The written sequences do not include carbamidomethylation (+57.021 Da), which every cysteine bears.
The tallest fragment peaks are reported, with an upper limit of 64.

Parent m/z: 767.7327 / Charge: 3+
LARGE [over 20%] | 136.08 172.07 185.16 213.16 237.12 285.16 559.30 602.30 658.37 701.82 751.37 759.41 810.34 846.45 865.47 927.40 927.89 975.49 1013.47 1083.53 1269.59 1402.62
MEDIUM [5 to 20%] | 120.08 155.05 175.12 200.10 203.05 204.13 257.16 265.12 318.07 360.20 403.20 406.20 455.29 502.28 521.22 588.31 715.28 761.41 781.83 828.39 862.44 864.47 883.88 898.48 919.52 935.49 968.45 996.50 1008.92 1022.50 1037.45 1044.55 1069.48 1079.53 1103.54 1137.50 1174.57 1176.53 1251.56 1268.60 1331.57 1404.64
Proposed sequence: IVLESLQDTQAQESTVGGGVNR
Assignment confidence: very strong, 99%
Mods: none; Molecular formula: C95H161N29O37; Mass error: +6.7 ppm; Share of listed intensity explained: 31%; Source protein: Collagen alpha-1(XIV) chain (Col14a1, Q80X19)
Annotated peaks:
172.07: int(GGG)
175.12: y1
185.16: a2
213.16: b2
455.29: b4
502.28: y5
559.30: y6
658.37: y7
759.41: y8
846.45: y9
898.48: b8
975.49: y10
1103.54: y11
1174.57: y12
Looks chimeric with: TYGESMLYLDGQR, charge 2, m/z 766.86; its peaks: b2 265.12, y3 360.20, y5 588.31, y6 751.37, y11 1268.60

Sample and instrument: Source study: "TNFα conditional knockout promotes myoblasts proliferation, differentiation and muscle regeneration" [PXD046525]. The sample comes from Mus musculus. Conditions of this sample: material: primary myoblasts; genotype: floxed control (Tnf flox); time: 2 days differentiation; extract: nuclear protein fraction. The enzyme used for digestion was trypsin. Mass spectrometer Orbitrap Exploris 480, fragmentation HCD.